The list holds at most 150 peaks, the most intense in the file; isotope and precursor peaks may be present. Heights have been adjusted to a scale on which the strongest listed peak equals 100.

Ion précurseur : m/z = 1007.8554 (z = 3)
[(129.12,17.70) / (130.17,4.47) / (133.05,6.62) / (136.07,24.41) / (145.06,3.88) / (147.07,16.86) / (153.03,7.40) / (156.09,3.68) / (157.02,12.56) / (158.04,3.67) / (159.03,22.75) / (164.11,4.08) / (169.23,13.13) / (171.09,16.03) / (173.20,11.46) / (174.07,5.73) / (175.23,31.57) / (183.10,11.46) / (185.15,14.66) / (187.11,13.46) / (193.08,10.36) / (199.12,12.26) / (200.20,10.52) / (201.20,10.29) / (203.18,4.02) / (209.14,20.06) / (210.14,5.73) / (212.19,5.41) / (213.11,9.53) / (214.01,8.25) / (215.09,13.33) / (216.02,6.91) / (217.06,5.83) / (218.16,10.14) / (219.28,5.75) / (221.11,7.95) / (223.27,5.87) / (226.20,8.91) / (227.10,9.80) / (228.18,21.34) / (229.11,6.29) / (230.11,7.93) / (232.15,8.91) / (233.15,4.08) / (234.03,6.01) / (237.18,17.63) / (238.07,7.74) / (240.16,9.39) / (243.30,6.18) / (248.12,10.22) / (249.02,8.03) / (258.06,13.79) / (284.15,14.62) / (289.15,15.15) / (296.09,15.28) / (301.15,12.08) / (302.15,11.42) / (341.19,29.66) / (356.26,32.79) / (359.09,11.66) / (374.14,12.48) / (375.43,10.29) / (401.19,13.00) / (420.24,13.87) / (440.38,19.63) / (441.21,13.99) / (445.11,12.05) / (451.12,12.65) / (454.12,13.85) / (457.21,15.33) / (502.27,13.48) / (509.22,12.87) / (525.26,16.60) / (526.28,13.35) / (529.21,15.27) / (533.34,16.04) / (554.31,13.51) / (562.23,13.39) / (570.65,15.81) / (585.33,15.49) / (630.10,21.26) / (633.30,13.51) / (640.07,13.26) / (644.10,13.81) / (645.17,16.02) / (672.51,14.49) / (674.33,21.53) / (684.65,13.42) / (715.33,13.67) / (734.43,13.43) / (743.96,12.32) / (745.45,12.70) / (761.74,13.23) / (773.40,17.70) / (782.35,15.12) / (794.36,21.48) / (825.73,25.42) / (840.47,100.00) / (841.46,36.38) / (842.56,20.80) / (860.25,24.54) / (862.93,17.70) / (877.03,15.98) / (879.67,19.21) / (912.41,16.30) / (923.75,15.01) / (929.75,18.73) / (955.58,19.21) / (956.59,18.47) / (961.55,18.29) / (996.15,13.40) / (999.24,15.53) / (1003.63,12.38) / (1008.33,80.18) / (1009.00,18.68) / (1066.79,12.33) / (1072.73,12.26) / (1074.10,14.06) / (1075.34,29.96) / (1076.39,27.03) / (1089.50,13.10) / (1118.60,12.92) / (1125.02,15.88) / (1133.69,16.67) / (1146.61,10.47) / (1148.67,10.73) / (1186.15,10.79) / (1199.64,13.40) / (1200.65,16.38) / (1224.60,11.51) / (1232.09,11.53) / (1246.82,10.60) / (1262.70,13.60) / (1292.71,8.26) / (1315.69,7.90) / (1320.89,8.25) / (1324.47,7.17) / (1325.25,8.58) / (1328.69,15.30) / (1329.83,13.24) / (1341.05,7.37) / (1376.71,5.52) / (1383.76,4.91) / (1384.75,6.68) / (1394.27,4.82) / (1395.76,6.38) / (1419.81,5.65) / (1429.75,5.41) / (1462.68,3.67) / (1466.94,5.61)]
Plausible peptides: {"HVHWNVVGPNFIGVHEMIDPQVELVR": "firm"}
Formula: C138H209N39O36S | Monoisotopic mass: 3020.5443 Da | Precursor mass error: +0.0 ppm | Share of listed intensity explained: 19% | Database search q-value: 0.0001 | Species: Mycolicibacterium smegmatis | Neutral mass: 3020.544 Da
Labelled peaks:
m/z 159.03: W immonium
m/z 175.23: y1
m/z 209.14: a2
m/z 237.18: b2
m/z 356.26: b3-H2O
m/z 374.14: b3
m/z 674.33: b5
m/z 773.40: b6
m/z 840.47: y7
m/z 841.46: y7 isotope
m/z 912.41: b16++ or b8-NH3
m/z 955.58: y8
m/z 1199.64: y10
m/z 1315.69: y23-H2O++
m/z 1328.69: y11
m/z 1329.83: y11 isotope
m/z 1383.76: b12-NH3

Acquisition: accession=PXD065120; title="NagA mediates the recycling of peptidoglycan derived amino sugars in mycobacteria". The analysed material came from Mycolicibacterium smegmatis. Conditions of this sample: material: whole cells; medium: Middlebrook 7H9; time: mid-exponential phase (OD600 0.8); genotype: nagA deletion mutant. The protease here was trypsin. Tandem mass spectra were obtained on Orbitrap Fusion. Fragments were measured at unit resolution, so match them within 0.5 m/z.